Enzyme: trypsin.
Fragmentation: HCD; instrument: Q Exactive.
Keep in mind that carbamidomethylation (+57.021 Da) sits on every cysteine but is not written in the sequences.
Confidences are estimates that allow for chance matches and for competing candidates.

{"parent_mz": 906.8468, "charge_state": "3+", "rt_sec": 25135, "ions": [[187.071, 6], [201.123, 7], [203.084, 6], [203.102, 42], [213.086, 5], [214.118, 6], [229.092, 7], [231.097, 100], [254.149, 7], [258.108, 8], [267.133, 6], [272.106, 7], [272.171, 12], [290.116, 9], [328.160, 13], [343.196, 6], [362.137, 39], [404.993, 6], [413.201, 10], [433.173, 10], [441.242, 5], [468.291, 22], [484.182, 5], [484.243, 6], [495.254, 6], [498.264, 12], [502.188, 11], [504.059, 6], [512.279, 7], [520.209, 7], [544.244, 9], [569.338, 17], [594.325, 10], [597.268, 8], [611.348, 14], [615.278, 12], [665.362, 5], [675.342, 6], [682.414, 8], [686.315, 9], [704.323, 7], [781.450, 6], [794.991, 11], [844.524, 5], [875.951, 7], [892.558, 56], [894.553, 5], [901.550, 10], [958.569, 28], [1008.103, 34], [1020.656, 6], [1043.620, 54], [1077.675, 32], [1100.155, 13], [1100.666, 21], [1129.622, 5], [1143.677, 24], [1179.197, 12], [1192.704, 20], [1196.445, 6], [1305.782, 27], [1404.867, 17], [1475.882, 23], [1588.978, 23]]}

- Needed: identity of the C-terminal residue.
  Residue: arginine (R).

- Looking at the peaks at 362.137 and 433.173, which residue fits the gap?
  Gap 71.036: alanine (A), residue mass 71.037.

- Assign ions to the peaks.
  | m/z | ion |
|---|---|
| 272.171 | y2 |
| 468.291 | y4 |
| 569.338 | y5 |
| 892.558 | y8 |
| 1020.656 | y9 |
| 1077.675 | y10 |
| 1192.704 | y11 |
| 1305.782 | y12 |
| 1404.867 | y13 |
| 1475.882 | y14 |
| 1588.978 | y15 |
| 794.991 | y15^2 |
| 844.524 | y16^2 |
| 901.550 | y17^2 |
| 958.569 | y18^2 |
| 1008.103 | y19^2 |
| 1043.620 | y20^2 |
| 1100.155 | y21^2 |
| 1143.677 | y22^2 |
| 1179.197 | y23^2 |
| 231.097 | b2 |
| 362.137 | b3 |
| 433.173 | b4 |
| 520.209 | b5 |
| 704.323 | b7 |
| 213.086 | b2-18 |
| 615.278 | b6-18 |
| 686.315 | b7-18 |
| 203.102 | a2 |
| 201.123 | int SL |
| 203.084 | int MA |
| 214.118 | int VN |
| 229.092 | int NN |
| 272.106 | int MAS-18 |
| 290.116 | int MAS |
| 328.160 | int VNN |
| 343.196 | int ASLA |
| 441.242 | int NNVL |
| 1100.666 | y21^2 13C |

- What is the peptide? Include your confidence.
  - TEMASLAVNNVLAVLDGKPLLTPVPR (0.99)

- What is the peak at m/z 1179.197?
  Assignment for m/z 1179.197: y23^2, i.e. the last 23 residues (ASLAVNNVLAVLDGKPLLTPVPR), charge 2+.

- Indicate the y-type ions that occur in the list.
  y2, y4, y5, y8, y9, y10, y11, y12, y13, y14, y15, y16, y17, y18, y19, y20, y21, y22 and y23.

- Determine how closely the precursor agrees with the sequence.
  m/z (calc) = 906.8456; error = +1.3 ppm.

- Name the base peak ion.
  The peak at m/z 231.097 is b2: the first 2 residues (TE), charge 1+.